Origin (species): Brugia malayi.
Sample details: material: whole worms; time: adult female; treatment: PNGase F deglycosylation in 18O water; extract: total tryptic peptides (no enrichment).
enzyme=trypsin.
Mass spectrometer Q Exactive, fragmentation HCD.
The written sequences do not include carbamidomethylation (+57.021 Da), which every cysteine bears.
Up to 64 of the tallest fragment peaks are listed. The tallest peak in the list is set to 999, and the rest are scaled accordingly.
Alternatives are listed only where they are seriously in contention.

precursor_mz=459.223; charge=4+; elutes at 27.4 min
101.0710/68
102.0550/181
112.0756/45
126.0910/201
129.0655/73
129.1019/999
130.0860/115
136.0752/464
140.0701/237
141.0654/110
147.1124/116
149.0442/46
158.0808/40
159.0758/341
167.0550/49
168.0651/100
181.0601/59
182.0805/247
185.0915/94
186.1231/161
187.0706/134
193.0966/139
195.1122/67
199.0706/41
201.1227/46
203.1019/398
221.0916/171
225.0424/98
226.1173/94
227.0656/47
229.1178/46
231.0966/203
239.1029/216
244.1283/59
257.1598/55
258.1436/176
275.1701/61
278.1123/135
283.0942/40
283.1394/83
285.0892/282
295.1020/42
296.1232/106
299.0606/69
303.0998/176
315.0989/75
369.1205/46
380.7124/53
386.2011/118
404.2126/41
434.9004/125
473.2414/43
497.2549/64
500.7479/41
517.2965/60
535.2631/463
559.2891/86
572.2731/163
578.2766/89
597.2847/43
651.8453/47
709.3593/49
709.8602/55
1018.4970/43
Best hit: TEDADGKVEEDKIEQK
P(correct): 0.99
Modifications: none; Calculated mass: 1832.8640 Da; Cleavages seen: 11 of 15; Source protein: BMA-ENPL-1, isoform b (bma-enpl-1, A0A1P6C609); Species: Brugia malayi; Neutral mass: 1832.863 Da
Peak labels: 147.1124 [y1]; 275.1701 [y2]; 404.2126 [y3]; 517.2965 [y4]; 380.7124 [y6^2+]; 1018.4970 [y8]; 559.2891 [y9^2+]; 651.8453 [y11^2+]; 434.9004 [y11^3+]; 709.3593 [y12^2+]; 473.2414 [y12^3+]; 535.2631 [y14^3+]; 578.2766 [y15^3+]; 231.0966 [b2]; 129.1019 [y1-18]; 130.0860 [y1-17]; 257.1598 [y2-18]; 258.1436 [y2-17]; 386.2011 [y3-18]; 500.7479 [y8-18^2+]; 203.1019 [a2]; 101.0710 [imm. Q]; 102.0550 [imm. E]; 709.8602 [y12^2+ 13C]